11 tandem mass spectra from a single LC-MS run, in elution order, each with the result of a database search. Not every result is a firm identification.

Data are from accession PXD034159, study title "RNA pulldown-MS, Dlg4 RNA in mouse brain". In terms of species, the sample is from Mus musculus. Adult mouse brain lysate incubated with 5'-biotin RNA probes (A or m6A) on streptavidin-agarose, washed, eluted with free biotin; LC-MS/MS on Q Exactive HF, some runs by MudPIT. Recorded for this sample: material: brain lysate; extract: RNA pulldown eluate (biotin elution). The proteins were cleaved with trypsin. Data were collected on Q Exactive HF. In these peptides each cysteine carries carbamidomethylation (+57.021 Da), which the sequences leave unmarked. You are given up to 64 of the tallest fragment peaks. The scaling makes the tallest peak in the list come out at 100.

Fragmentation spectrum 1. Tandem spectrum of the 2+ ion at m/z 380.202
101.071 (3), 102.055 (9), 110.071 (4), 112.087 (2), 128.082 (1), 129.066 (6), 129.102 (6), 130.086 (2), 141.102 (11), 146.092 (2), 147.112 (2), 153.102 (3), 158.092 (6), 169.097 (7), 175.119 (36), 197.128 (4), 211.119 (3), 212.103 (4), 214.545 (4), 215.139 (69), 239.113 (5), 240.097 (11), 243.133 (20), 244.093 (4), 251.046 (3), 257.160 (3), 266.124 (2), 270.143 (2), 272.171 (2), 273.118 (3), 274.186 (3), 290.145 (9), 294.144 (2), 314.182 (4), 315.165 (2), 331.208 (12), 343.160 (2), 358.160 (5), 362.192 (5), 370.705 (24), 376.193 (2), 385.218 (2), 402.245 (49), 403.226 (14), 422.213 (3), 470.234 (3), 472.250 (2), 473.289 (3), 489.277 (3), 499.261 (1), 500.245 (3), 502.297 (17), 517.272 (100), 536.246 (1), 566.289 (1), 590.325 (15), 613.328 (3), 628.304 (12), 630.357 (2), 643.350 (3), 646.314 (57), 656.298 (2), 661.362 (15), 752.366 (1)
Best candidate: LEGGEVR, good
PTMs: none
Elemental formula: C31H54N10O12
Calculated monoisotopic mass: 758.3923 Da
Bond coverage: 5 of 6
Protein: Coiled-coil domain containing 187 (Ccdc187, A0A2I3BPI0)
Order not shown by the fragments: none
Annotation: [(102.055, "E immonium"), (112.087, "R-NH3 immonium"), (158.092, "y1-NH3"), (175.119, "y1"), (215.139, "a2"), (243.133, "b2"), (244.093, "internal EGG"), (257.160, "y2-NH3"), (274.186, "y2"), (343.160, "internal GGEV"), (385.218, "y3-H2O"), (403.226, "y3"), (499.261, "y5-H2O"), (500.245, "y5-NH3"), (517.272, "y5"), (628.304, "y6-H2O"), (646.314, "y6")]

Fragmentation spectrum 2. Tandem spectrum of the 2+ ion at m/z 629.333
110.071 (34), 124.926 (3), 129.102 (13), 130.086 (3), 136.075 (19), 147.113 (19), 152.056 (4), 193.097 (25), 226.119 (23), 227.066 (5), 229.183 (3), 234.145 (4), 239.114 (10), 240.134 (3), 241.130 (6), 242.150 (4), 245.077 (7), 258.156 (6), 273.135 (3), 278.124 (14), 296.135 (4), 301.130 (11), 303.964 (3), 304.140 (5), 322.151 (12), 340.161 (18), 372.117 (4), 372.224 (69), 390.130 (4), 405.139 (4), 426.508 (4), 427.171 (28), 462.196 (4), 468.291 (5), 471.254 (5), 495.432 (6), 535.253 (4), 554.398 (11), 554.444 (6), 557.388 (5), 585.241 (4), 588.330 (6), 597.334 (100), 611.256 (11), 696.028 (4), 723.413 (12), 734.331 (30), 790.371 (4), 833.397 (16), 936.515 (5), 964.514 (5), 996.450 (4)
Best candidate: TRPLPGTPSGM(+15.99)K, good
PTMs: oxidation on M11
Elemental formula: C53H92N16O17S
Calculated monoisotopic mass: 1256.6547 Da
Bond coverage: 5 of 11
Protein: Cytospin-B (Specc1, Q5SXY1)
Order not shown by the fragments: T1-R2, P3-L4, P5-T7, P8-G10
Annotation: [(129.102, "y1-H2O"), (130.086, "y1-NH3"), (147.113, "y1"), (241.130, "b2-NH3"), (258.156, "b2"), (468.291, "b4"), (471.254, "y5-CH4SO"), (535.253, "y5"), (597.334, "prec-CH4SO(2+)"), (723.413, "b7"), (790.371, "y8"), (936.515, "y10-CH4SO"), (964.514, "b10")]

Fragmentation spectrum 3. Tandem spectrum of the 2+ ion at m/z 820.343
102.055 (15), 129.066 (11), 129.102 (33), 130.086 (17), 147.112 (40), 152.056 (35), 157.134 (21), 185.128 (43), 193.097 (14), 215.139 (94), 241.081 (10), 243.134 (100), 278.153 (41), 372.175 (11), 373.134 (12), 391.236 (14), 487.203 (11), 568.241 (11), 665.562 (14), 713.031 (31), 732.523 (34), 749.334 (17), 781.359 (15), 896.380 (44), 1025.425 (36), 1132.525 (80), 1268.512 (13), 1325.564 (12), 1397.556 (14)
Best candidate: LEEDQEDM(+15.99)NELMK, firm
PTMs: oxidation on M8
Elemental formula: C65H106N16O29S2
Calculated monoisotopic mass: 1638.6753 Da
Bond coverage: 9 of 12
Protein: Unconventional myosin-XVIIIa (Myo18a, Q9JMH9)
Order not shown by the fragments: L1-E2, M8-E10
Annotation: [(102.055, "E immonium"), (129.102, "y1-H2O"), (130.086, "y1-NH3"), (147.112, "y1"), (215.139, "a2"), (243.134, "b2"), (278.153, "y2"), (372.175, "b3"), (373.134, "internal EDQ"), (391.236, "y3"), (487.203, "b4"), (568.241, "y9-H2O(2+)"), (781.359, "y6"), (896.380, "y7"), (1025.425, "y8"), (1268.512, "y10"), (1397.556, "y11")]

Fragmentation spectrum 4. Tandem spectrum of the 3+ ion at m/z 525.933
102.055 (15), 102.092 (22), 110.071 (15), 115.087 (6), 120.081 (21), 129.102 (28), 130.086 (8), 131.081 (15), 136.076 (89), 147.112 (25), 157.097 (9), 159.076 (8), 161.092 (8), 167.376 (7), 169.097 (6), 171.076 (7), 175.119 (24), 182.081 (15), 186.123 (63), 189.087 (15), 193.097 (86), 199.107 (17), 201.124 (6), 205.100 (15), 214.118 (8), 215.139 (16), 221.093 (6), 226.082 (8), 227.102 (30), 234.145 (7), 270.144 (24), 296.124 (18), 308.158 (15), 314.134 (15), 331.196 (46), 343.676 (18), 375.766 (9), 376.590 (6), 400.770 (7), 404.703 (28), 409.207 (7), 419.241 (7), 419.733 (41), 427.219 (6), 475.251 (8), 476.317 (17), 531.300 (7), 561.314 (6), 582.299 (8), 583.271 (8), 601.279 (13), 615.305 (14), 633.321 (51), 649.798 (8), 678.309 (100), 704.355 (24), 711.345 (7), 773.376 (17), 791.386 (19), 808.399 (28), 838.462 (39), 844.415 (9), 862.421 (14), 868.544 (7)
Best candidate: TSVPESIASAGTGSPSK, firm
PTMs: none
Elemental formula: C65H110N18O27
Calculated monoisotopic mass: 1574.7788 Da
Bond coverage: 10 of 16
Protein: LIM and calponin homology domains-containing protein 1 (Limch1, Q3UH68)
Order not shown by the fragments: T1-S2, V3-S6, G11-T12, G13-S14
Annotation: [(102.055, "E immonium"), (129.102, "y1-H2O"), (130.086, "y1-NH3"), (147.112, "y1"), (157.097, "y3-H2O(2+)"), (161.092, "a2"), (171.076, "b2-H2O"), (189.087, "b2"), (234.145, "y2"), (270.144, "b3-H2O"), (296.124, "internal PES-H2O"), (308.158, "y7-H2O(2+)"), (314.134, "internal PES"), (331.196, "y3"), (343.676, "y8-H2O(2+)"), (427.219, "internal PESI"), (475.251, "y5"), (583.271, "b6-H2O"), (601.279, "b6"), (615.305, "y7-H2O"), (633.321, "y7"), (704.355, "y8"), (773.376, "y9-H2O"), (791.386, "y9"), (844.415, "y10-H2O"), (862.421, "y10")]

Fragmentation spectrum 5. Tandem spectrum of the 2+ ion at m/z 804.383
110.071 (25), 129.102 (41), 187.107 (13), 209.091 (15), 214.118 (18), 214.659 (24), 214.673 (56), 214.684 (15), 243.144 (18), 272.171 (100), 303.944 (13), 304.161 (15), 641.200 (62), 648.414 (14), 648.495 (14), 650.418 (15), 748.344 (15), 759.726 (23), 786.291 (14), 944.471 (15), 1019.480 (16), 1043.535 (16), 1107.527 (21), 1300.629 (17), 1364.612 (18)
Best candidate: KENCKSLDEEDLK, tentative
Annotation: [(129.102, "y1-H2O"), (748.344, "y6")]

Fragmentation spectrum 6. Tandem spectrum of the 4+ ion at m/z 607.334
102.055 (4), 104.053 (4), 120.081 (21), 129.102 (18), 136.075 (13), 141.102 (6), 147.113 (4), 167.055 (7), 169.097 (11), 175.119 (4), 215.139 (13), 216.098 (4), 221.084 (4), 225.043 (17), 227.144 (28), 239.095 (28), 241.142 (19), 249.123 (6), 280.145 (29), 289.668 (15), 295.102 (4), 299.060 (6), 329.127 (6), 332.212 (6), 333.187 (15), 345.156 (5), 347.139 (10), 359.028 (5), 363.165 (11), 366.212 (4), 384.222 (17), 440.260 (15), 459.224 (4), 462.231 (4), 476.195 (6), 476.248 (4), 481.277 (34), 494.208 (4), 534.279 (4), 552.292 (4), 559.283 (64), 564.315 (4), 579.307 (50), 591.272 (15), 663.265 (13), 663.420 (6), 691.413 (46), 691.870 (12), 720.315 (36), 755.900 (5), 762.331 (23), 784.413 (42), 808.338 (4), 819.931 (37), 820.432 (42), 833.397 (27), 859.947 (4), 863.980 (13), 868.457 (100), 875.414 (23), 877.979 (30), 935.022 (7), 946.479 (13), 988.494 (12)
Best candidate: KPASPPLPAGQQERPSLIPETGR, firm
PTMs: none
Elemental formula: C106H176N32O33
Calculated monoisotopic mass: 2425.3078 Da
Bond coverage: 13 of 22
Protein: Capping protein-inhibiting regulator of actin dynamics (Cracd, Q5PR69)
Order not shown by the fragments: K1-S4, Q12-L17, T21-G22
Annotation: [(102.055, "E immonium"), (141.102, "internal PA-CO"), (169.097, "internal PA"), (175.119, "y1"), (241.142, "b5(2+)"), (280.145, "y5(2+)"), (289.668, "b6(2+)"), (333.187, "y3"), (366.212, "b4-H2O"), (384.222, "b4"), (462.231, "y4"), (481.277, "b5"), (559.283, "y5"), (564.315, "internal PLPAGQ"), (579.307, "y16(3+)"), (663.420, "a7"), (691.413, "b7"), (691.870, "y12(2+)"), (755.900, "y13(2+)"), (784.413, "y14(2+)"), (819.931, "y15(2+)"), (820.432, "y15(2+) M+1"), (859.947, "y16-NH3(2+)"), (868.457, "y16(2+)"), (877.979, "b17(2+)")]
Further peaks fit a co-eluting peptide: KM(+15.99)EEEVLLLEDQNSK, charge 3, m/z 607.64; its peaks: y1 147.113, y4 476.248, y5 591.272, b5 663.265, y6 720.315, b6 762.331, y7 833.397, b7 875.414, y8 946.479, b8 988.494

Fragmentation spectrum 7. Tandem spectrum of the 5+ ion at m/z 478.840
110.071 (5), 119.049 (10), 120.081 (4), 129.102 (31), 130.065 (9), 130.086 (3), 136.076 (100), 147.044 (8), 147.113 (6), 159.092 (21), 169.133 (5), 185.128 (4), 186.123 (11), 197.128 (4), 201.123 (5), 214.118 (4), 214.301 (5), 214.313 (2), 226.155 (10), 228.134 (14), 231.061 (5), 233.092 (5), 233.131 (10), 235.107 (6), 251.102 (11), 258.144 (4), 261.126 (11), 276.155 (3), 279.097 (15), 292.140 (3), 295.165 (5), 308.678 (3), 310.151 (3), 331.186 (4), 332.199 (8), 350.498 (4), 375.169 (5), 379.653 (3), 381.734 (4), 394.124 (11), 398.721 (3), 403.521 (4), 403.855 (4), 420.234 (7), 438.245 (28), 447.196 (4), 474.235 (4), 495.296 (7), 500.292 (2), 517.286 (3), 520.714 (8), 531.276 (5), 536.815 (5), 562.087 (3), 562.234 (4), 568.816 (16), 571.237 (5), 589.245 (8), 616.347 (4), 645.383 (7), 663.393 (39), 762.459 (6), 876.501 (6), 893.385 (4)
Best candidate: YDDLKEEM(+15.99)TLM(+15.99)LNVPKPGHK, firm
PTMs: oxidation on M8 and oxidation on M11
Elemental formula: C104H168N26O34S2
Calculated monoisotopic mass: 2389.1658 Da
Bond coverage: 12 of 19
Protein: Unconventional myosin-Va (Myo5a, Q99104)
Order not shown by the fragments: Y1-D2, L4-E7, P15-K16, P17-H19
Annotation: [(110.071, "H immonium"), (129.102, "y1-H2O"), (130.086, "y1-NH3"), (136.076, "Y immonium"), (147.113, "y1"), (169.133, "internal VP-CO"), (186.123, "internal NV-CO"), (197.128, "internal VP"), (214.118, "internal NV"), (226.155, "internal PK"), (228.134, "internal LN"), (231.061, "internal DD"), (233.131, "internal LM(+15.99)-CO"), (251.102, "a2"), (258.144, "internal KE"), (261.126, "internal LM(+15.99)"), (279.097, "b2"), (292.140, "internal PGH"), (332.199, "y6(2+)"), (375.169, "internal M(+15.99)LN"), (381.734, "y7(2+)"), (394.124, "b3"), (420.234, "y4-H2O"), (438.245, "y4"), (447.196, "b7(2+)"), (474.235, "internal M(+15.99)LNV"), (495.296, "y9(2+)"), (517.286, "internal PKPGH"), (520.714, "b8(2+)"), (536.815, "y10-CH4SO(2+)"), (562.234, "b9-H2O(2+)"), (568.816, "y10(2+)"), (571.237, "b9(2+)"), (663.393, "y6"), (762.459, "y7"), (876.501, "y8"), (893.385, "b7")]

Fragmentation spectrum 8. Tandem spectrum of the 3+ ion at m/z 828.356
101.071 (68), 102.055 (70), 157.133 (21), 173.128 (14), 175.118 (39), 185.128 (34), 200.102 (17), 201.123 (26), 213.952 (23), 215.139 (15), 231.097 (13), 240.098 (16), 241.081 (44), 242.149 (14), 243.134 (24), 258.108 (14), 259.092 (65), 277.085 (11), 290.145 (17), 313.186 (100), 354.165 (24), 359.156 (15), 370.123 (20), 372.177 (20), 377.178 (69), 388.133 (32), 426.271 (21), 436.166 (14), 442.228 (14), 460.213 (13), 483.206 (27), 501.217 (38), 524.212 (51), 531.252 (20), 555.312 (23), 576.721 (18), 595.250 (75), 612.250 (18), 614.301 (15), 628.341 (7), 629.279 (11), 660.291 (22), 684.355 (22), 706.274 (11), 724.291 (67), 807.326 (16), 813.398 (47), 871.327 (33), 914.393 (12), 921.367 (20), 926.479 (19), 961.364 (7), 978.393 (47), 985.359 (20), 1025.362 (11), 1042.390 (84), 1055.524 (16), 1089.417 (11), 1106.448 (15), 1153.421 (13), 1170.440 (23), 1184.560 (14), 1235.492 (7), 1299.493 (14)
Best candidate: IAQLEEELEEEQGNM(+15.99)EAM(+15.99)SDR, firm
PTMs: oxidation on M15 and oxidation on M18
Elemental formula: C98H159N27O44S2
Calculated monoisotopic mass: 2482.0476 Da
Bond coverage: 18 of 20
Protein: Myosin-11 (Myh11, O08638)
Order not shown by the fragments: I1-A2, G13-N14
Annotation: [(101.071, "Q immonium"), (102.055, "E immonium"), (157.133, "a2"), (175.118, "y1"), (185.128, "b2"), (200.102, "internal AQ"), (215.139, "internal LE-CO"), (231.097, "internal EE-CO"), (240.098, "internal EQ-H2O"), (241.081, "internal EE-H2O"), (242.149, "internal QL"), (243.134, "internal LE"), (258.108, "internal EQ"), (259.092, "internal EE"), (277.085, "internal M(+15.99)E"), (290.145, "y2"), (313.186, "b3"), (354.165, "internal LEE-H2O"), (370.123, "internal EEE-H2O"), (372.177, "internal LEE"), (377.178, "y3"), (388.133, "internal EEE"), (426.271, "b4"), (436.166, "y7(2+)"), (442.228, "internal AQLE"), (460.213, "y4-CH4SO"), (501.217, "internal LEEE"), (524.212, "y4"), (531.252, "y5-CH4SO"), (555.312, "b5"), (576.721, "y10-H2O(2+)"), (595.250, "y5"), (660.291, "y6-CH4SO"), (684.355, "b6"), (724.291, "y6"), (807.326, "y7-CH4SO"), (813.398, "b7"), (871.327, "y7"), (921.367, "y8-CH4SO"), (926.479, "b8"), (978.393, "y9-CH4SO"), (1025.362, "y9-NH3"), (1042.390, "y9"), (1055.524, "b9"), (1106.448, "y10-CH4SO"), (1153.421, "y10-NH3"), (1170.440, "y10"), (1184.560, "b10"), (1235.492, "y11-CH4SO"), (1299.493, "y11")]

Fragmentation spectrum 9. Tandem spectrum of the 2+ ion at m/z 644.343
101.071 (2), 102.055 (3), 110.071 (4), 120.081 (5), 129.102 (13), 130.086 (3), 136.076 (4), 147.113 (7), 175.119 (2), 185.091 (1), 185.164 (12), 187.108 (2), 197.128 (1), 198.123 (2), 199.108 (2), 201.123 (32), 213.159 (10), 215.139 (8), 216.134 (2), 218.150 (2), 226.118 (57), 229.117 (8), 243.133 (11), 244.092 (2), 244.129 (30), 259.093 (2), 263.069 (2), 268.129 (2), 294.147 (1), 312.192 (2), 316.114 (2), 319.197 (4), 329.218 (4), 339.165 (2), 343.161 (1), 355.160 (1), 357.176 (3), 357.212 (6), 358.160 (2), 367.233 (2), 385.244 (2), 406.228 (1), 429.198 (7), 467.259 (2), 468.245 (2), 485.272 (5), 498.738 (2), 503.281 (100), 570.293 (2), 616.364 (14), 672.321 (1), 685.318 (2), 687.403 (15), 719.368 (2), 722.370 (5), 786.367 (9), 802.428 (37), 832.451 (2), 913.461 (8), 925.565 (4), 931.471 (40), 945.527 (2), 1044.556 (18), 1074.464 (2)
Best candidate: GSVLEDAIPSTAK, firm
PTMs: none
Elemental formula: C55H94N14O21
Calculated monoisotopic mass: 1286.6718 Da
Bond coverage: 10 of 12
Protein: Signal-induced proliferation-associated 1-like protein 1 (Sipa1l1, Q8C0T5)
Order not shown by the fragments: G1-V3
Annotation: [(102.055, "E immonium"), (129.102, "y1-H2O"), (130.086, "y1-NH3"), (147.113, "y1"), (185.091, "internal PS"), (185.164, "internal VL-CO"), (187.108, "internal SV"), (201.123, "y2-NH3"), (213.159, "internal VL"), (215.139, "internal LE-CO"), (216.134, "a3"), (218.150, "y2"), (226.118, "b3-H2O"), (243.133, "internal LE"), (244.129, "b3"), (316.114, "internal EDA"), (319.197, "y3"), (329.218, "a4"), (357.176, "internal PSTA"), (357.212, "b4"), (358.160, "internal LED"), (406.228, "y4"), (429.198, "internal LEDA"), (468.245, "b5-H2O"), (485.272, "y5-H2O"), (503.281, "y5"), (616.364, "y6"), (672.321, "b7"), (687.403, "y7"), (802.428, "y8"), (913.461, "y9-H2O"), (931.471, "y9"), (1044.556, "y10")]

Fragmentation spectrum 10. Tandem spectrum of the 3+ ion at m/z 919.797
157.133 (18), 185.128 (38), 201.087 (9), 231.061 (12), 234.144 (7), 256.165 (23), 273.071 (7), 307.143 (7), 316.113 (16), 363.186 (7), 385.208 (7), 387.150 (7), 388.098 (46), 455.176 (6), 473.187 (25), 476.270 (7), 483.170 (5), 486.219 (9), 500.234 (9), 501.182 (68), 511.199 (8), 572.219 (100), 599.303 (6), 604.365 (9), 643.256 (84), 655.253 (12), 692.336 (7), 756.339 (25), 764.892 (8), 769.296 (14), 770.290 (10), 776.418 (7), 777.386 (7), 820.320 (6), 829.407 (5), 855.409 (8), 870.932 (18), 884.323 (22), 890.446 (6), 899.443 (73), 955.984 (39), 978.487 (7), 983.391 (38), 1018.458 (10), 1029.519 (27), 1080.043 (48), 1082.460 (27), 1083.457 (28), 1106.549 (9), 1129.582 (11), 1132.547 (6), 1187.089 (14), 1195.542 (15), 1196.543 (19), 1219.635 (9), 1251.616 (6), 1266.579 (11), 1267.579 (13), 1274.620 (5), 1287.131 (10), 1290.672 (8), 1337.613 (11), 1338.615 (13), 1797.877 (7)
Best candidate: LAAEDVTFIGPDTHAIQAMGDKIESK, firm
PTMs: none
Elemental formula: C120H193N31O41S
Calculated monoisotopic mass: 2756.3691 Da
Bond coverage: 19 of 25
Protein: Propionyl-CoA carboxylase alpha chain, mitochondrial (Pcca, Q91ZA3)
Order not shown by the fragments: L1-A2, P11-D12, T13-H14, A18-M19, G20-D21, S25-K26
Annotation: [(157.133, "a2"), (185.128, "b2"), (234.144, "y2"), (256.165, "b3"), (316.113, "internal AED"), (363.186, "y3"), (385.208, "b4"), (387.150, "internal AAED"), (476.270, "y4"), (500.234, "b5"), (599.303, "b6"), (604.365, "y5"), (764.892, "y14(2+)"), (776.418, "y7"), (829.407, "b8-H2O"), (870.932, "y16(2+)"), (890.446, "b17(2+)"), (899.443, "y17(2+)"), (955.984, "y18(2+)"), (978.487, "y9"), (1029.519, "y19(2+)"), (1080.043, "y20(2+)"), (1106.549, "y10"), (1129.582, "y21(2+)"), (1132.547, "b22-H2O(2+)"), (1187.089, "y22(2+)"), (1219.635, "y11"), (1251.616, "y23(2+)"), (1287.131, "y24(2+)"), (1290.672, "y12"), (1797.877, "y17")]

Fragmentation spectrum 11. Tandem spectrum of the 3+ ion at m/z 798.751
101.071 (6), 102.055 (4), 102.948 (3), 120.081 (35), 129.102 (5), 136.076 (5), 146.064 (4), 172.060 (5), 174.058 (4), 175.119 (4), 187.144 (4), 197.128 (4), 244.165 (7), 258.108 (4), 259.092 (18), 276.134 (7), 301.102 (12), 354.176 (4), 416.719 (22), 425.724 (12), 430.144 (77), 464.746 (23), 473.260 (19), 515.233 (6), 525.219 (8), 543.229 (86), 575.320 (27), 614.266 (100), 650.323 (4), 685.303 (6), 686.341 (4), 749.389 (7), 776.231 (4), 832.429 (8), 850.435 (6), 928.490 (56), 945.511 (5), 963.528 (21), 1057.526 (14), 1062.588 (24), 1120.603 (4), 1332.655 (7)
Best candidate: HIGNDIVTIVFQEPGAQPFSPK, good
PTMs: none
Elemental formula: C110H168N28O32
Calculated monoisotopic mass: 2393.2379 Da
Bond coverage: 9 of 21
Protein: Signal-induced proliferation-associated 1-like protein 1 (Sipa1l1, Q8C0T5)
Order not shown by the fragments: H1-I6, F11-Q12, P14-Q17, P18-S20, P21-K22
Annotation: [(101.071, "Q immonium"), (102.055, "E immonium"), (120.081, "F immonium"), (129.102, "y1-H2O"), (244.165, "y2"), (258.108, "internal QE"), (276.134, "internal FQ"), (354.176, "internal PGAQ"), (416.719, "b8-H2O(2+)"), (425.724, "b8(2+)"), (464.746, "y9(2+)"), (473.260, "b9-H2O(2+)"), (575.320, "y5"), (650.323, "b6"), (686.341, "y6-NH3"), (749.389, "b7"), (832.429, "b8-H2O"), (850.435, "b8"), (928.490, "y9"), (945.511, "b9-H2O"), (963.528, "b9"), (1057.526, "y10"), (1062.588, "b10"), (1332.655, "y12")]